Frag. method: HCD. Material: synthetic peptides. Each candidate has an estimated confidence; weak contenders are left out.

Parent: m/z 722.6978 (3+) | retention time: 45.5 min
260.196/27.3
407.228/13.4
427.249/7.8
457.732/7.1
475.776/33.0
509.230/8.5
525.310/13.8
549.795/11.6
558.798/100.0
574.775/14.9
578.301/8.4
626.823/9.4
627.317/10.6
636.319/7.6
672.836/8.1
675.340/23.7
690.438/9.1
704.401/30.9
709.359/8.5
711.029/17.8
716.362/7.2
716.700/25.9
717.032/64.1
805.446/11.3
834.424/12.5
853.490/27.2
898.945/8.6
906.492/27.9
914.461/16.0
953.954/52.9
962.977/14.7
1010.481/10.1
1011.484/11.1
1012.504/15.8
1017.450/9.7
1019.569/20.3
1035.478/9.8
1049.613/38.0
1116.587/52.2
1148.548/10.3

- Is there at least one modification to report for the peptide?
  No reportable modification.

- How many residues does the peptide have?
  19 residues in total.

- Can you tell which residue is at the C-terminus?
  That is lysine (K).

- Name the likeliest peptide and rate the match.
  AAVEQHLFDLQSSIDHDLK [0.99]

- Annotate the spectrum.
  260.196: y2; 457.732: y8²⁺; 578.301: y10²⁺; 626.823: b11²⁺; 627.317: y5; 636.319: b6; 675.340: y17³⁺; 709.359: y12²⁺; 716.700: prec-H2O³⁺; 717.032: prec-NH3³⁺; 834.424: y14²⁺; 914.461: y8; 953.954: b17²⁺; 962.977: y16²⁺; 1010.481: b18²⁺; 1011.484: b9; 1012.504: y17²⁺